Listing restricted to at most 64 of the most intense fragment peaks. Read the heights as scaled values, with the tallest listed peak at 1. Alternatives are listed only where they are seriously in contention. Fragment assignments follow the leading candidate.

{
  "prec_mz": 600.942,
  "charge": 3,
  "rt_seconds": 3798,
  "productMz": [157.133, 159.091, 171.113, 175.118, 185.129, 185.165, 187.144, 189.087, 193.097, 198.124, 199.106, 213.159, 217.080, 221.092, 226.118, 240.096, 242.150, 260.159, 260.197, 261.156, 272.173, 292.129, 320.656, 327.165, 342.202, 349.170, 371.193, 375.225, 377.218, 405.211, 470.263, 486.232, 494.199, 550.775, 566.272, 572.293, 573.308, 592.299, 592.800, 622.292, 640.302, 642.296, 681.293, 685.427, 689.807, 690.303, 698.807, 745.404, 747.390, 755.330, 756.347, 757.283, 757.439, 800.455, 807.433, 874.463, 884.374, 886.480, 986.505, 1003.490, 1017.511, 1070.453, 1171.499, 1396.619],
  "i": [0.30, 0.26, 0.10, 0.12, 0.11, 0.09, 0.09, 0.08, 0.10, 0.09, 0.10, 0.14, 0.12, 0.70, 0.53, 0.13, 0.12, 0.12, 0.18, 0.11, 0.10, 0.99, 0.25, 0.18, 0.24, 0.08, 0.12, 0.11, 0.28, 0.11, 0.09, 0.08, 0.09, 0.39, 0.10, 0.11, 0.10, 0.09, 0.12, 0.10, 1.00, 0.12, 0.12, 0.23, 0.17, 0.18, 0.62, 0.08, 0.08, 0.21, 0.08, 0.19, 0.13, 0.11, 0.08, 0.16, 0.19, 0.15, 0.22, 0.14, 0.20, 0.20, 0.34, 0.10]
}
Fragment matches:
349.170 → y3
486.232 → y4
640.302 → y6
320.656 → y6 2+
755.330 → y7
884.374 → y8
1070.453 → y9
1171.499 → y10
1396.619 → y12
698.807 → y12 2+
221.092 → b2
292.129 → b3
405.211 → b4
622.292 → y6-H2O
689.807 → y12-H2O 2+
690.303 → y12-NH3 2+
193.097 → a2
377.218 → a4
157.133 → AI-CO internal
185.129 → AI internal
198.124 → PQ-CO internal
226.118 → PQ internal
242.150 → GAI internal
327.165 → PQT internal
494.199 → PGHSD internal
159.091 → imm. W
Potential peptides:
  YGAIPQTWEDPGHSDK - near certain, 99%
PTMs: none | Calculated monoisotopic mass: 1799.8115 Da | Intensity explained: 59% | Bond coverage: 10 of 15 | Observed mass: 1799.804 Da | Cleavage: one end was not made by the enzyme

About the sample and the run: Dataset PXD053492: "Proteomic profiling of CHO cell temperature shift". The sample was obtained from Cricetulus griseus. Recorded for this sample: strain: CHO-K1 (monoclonal antibody producing); material: cells; medium: SFM-II; treatment: temperature shift to 31 °C. Proteins were proteolysed with trypsin. Data were collected with HCD fragmentation on Orbitrap Eclipse.